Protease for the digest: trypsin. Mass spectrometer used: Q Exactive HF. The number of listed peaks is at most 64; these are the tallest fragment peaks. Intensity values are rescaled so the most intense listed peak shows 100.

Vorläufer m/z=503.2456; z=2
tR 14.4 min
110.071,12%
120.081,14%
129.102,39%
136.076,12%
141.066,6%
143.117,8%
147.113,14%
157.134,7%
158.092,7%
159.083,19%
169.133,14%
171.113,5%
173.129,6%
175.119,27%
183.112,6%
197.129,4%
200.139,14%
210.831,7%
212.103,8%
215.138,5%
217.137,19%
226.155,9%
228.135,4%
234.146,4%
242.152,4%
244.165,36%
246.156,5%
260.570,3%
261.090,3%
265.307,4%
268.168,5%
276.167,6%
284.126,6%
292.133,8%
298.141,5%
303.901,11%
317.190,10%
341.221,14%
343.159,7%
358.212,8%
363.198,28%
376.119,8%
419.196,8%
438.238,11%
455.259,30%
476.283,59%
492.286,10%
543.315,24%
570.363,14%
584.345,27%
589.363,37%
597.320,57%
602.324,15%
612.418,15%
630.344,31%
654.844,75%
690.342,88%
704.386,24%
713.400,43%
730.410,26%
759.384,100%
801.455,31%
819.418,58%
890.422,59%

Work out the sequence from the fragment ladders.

With a charge of 2+, the precursor at m/z 503.2456 amounts to 1004.477 Da as a neutral molecule.

Here is the y series, read from the C-terminus and starting from water plus a proton (19.018):
y1 175.119: +156.101 = R
y2 276.167: +101.048 = T
y3 363.198: +87.031 = S
y4 476.283: +113.085 = L/I
y5 589.363: +113.080 = L/I
y6 704.386: +115.023 = D
y7 819.418: +115.032 = D
From the end of the y ladder to the whole peptide (MH+): 186.07 = maybe W, or A + D, or E + G; order not shown

These steps get as far as [186.07]DDLLSTR, leaving the gaps open. Each L may be isoleucine.

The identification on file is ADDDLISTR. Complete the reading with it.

The gap of 186.07 is AD, calculated 186.064.
Peptide mass: 1004.477 Da (calculated).

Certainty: 99%
Annotation:
m/z 175.119: y(1)
m/z 276.167: y(2)
m/z 363.198: y(3)
m/z 476.283: y(4)
m/z 589.363: y(5)
m/z 704.386: y(6)
m/z 819.418: y(7)
m/z 158.092: y(1)-NH3